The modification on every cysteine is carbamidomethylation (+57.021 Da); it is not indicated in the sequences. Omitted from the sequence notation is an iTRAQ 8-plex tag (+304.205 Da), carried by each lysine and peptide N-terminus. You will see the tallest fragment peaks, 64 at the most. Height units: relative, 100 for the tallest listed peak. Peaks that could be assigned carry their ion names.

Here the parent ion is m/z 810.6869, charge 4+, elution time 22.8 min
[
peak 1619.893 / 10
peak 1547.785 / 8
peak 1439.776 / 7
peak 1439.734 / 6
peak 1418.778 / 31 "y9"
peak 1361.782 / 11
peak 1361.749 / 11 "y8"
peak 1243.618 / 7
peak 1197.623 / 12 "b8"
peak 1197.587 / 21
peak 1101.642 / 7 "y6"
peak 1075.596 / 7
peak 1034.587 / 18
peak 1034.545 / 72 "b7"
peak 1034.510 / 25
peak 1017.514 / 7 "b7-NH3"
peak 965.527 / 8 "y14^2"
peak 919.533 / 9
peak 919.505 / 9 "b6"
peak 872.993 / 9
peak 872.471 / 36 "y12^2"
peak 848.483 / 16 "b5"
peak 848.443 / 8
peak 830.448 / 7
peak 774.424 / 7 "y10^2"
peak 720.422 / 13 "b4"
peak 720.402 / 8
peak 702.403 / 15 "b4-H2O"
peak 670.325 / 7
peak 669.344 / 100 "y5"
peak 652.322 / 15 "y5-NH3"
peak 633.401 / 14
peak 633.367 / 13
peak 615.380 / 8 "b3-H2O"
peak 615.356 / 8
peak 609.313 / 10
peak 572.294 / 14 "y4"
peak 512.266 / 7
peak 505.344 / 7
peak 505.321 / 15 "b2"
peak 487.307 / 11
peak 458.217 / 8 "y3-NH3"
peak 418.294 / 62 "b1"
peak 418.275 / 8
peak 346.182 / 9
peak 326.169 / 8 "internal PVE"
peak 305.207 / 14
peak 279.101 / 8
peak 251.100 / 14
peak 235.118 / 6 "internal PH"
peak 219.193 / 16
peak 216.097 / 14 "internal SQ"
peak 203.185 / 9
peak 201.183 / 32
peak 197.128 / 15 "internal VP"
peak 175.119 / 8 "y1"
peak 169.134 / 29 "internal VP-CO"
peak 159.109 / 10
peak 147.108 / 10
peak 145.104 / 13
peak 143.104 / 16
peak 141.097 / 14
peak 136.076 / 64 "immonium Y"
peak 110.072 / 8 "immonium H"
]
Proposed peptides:
1. LSQSQADYISVPVEGPYKPPHYR | very high
Mods: only the fixed ones | Theoretical neutral mass: 3238.7236 Da | Error: -1.6 ppm | Matched intensity: 60% | Bond coverage: 16 of 22 | Neutral mass: 3238.718 Da | Residues whose order the peaks leave open: Q3-S4, S10-V11, P12-V13, P16-Y17, P20-Y22

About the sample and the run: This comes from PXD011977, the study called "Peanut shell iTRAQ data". The sample originates from Arachis hypogaea. Experimental condition: run type: fraction series; material: shell; extract: high-pH reversed-phase peptide fraction; itraq channels: mixed treatment conditions. Digested with trypsin. Spectrometer: TripleTOF 5600.